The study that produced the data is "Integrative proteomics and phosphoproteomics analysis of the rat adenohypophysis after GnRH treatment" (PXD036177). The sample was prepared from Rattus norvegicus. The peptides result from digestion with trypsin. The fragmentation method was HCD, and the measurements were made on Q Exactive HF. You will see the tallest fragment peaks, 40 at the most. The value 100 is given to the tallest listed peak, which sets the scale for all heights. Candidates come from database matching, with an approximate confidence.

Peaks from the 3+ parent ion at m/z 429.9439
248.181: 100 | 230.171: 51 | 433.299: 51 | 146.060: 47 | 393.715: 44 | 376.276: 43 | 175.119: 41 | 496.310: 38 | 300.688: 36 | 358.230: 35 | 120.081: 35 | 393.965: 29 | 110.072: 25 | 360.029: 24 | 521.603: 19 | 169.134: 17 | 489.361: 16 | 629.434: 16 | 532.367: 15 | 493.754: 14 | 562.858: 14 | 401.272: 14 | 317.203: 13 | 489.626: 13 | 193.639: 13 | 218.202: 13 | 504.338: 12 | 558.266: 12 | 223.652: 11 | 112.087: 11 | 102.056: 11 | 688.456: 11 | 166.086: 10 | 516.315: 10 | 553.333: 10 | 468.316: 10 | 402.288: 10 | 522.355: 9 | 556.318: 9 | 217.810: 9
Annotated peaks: 376.276 = y1 +K[+229.1629]; 504.338 = y3 +GA; 688.456 = y5 +LA; 193.639 = b1^2 +[+229.1629]-R; 300.688 = b3^2 +VD; 468.316 = b2-NH3; 112.087 = imm(R-NH3); 230.171 = tag ion
Interpretation: [+229.1629]-RVDLAGAK[+229.1629] (prob. 90%)
Formula: C51[13C]8H104N14[15N]2O15; Calculated monoisotopic mass: 1286.8076 Da; Backbone bonds with an ion: 4 of 7